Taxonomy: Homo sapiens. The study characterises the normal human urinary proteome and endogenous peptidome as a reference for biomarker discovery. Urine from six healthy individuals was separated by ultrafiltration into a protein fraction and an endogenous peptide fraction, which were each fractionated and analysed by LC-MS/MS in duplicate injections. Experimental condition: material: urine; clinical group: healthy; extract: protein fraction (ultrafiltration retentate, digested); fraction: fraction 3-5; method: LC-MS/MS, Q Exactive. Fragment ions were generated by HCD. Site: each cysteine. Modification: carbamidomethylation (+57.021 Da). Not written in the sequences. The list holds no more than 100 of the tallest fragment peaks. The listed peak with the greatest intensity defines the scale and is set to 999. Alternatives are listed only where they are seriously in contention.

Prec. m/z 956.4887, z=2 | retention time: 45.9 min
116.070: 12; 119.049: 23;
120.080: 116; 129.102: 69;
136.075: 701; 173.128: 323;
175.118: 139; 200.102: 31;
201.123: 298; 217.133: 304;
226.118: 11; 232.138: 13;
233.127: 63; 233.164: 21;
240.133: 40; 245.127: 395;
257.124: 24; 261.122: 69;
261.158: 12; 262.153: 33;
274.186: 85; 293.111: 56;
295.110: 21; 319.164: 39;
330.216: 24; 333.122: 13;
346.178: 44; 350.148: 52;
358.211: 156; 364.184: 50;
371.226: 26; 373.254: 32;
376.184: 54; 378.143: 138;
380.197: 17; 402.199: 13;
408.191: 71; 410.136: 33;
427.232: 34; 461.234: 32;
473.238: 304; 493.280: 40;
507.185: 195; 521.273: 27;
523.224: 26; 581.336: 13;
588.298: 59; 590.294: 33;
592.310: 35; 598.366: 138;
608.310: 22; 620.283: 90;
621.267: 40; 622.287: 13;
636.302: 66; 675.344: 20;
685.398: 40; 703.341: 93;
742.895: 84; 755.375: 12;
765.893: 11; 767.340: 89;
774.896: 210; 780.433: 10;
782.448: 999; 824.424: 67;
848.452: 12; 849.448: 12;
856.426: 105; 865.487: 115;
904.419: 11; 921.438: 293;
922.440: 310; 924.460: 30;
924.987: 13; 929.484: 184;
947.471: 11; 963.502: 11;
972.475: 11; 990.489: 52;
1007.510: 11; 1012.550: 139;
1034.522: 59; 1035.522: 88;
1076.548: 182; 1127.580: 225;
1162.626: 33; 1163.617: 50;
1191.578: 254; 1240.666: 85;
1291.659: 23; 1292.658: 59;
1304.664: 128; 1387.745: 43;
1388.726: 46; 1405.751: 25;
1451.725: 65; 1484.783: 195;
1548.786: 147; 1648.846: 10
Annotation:
ion	m/z
y1 +R	175.118
y2 +V	274.186
y3 +V	373.254
y5 +PQ	598.366
y6 +S	685.398
y7 +P	782.448
y8 +M(ox)	929.484
y9 +F	1076.548
y10 +D	1191.578
y11 +L	1304.664
y12 +F	1451.725
y13 +P	1548.786
y13(2+)	774.896
y14(2+) +Y	856.426
b2 +SI	201.123
b3 +Y	364.184
b4 +P	461.234
b5 +F	608.310
y5-17	581.336
y8-64	865.487
y9-64	1012.550
y10-64	1127.580
y11-64	1240.666
y13-64	1484.783
y13-64(2+)	742.895
y13-18(2+)	765.893
y14-64(2+)	824.424
b3-18	346.178
b5-18	590.294
a2	173.128
prec-18(2+)	947.471
internal-PF-28	217.133
internal-PQ	226.118
internal-YP-28	233.127
internal-FL-28	233.164
internal-PF	245.127
internal-YP	261.122
internal-FL	261.158
internal-FM(ox)	295.110
internal-PFL	358.211
internal-FLD	376.184
internal-YPF	408.191
internal-DFM(ox)	410.136
internal-PFLD	473.238
internal-IYPF	521.273
internal-LDFM(ox)	523.224
internal-PFLDFM(ox)	767.340
Imm-F	120.080
Imm-Y	136.075
Rank 1: SIYPFLDFM(ox)PSPQVVR
Match confidence: 99%
Alternatives: none
Mods: oxidation on M9 | Chemical formula: C90H134N20O24S | Error: +1.5 ppm | Matched intensity: 73% | Backbone bonds with an ion: 13 of 15 | From protein: Biotinidase (BTD, P43251) | Position in protein: 124-139 | Neutral mass: 1910.963 Da | Order not fixed by the main ion series: S1-I2, P12-Q13